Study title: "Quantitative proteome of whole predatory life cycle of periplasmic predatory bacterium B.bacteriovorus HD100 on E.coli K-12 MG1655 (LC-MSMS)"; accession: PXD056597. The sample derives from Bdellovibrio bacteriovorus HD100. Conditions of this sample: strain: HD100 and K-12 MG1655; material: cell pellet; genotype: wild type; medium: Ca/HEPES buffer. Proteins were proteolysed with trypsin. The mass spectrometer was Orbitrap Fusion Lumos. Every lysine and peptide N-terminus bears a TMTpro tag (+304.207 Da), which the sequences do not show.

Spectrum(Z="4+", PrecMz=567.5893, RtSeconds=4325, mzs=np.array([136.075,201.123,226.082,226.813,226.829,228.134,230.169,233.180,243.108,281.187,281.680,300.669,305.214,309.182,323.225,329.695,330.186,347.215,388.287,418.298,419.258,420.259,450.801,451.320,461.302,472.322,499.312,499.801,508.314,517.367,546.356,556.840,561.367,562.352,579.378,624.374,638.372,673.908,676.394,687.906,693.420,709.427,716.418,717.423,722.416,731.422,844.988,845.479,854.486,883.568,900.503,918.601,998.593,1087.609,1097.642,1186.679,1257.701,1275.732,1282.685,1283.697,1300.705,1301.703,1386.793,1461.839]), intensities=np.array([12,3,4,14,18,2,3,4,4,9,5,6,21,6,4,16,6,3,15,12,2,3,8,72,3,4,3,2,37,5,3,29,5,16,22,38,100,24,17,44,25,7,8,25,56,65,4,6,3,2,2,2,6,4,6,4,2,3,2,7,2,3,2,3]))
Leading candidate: LVNLRDPYVSINQK (99%)
Mods: only the fixed ones; Elemental formula: C90[13C]14H173N23[15N]4O28; Monoisotopic mass: 2266.3294 Da; Backbone bonds with an ion: 11 of 13; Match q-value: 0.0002; Source protein: PLD phosphodiesterase domain-containing protein (Bd1257, Q6MNJ6); Position in protein: 305-318; Species: Bdellovibrio bacteriovorus; Observed mass: 2266.328 Da; Residues whose order the peaks leave open: N3-R5
Matched peaks: Imm-Y (136.075); SI internal (201.123); NL internal (228.134); NQ internal (243.108); y2-NH3²⁺ (281.680); cleaved tag (305.214); y3²⁺ (347.215); b1 (418.298); b5²⁺ (450.801); y1 (451.320); b6-H2O²⁺ (499.312); b6-NH3²⁺ (499.801); b6²⁺ (508.314); b2 (517.367); b7²⁺ (556.840); y2-H2O (561.367); y2-NH3 (562.352); y2 (579.378); b8²⁺ (638.372); y3-NH3 (676.394); b9²⁺ (687.906); y3 (693.420); b10-H2O²⁺ (722.416); b10²⁺ (731.422); b12²⁺ (844.988); b5-NH3 (883.568); b13-NH3²⁺ (900.503); b6-NH3 (998.593); b8 (1275.732); b10 (1461.839)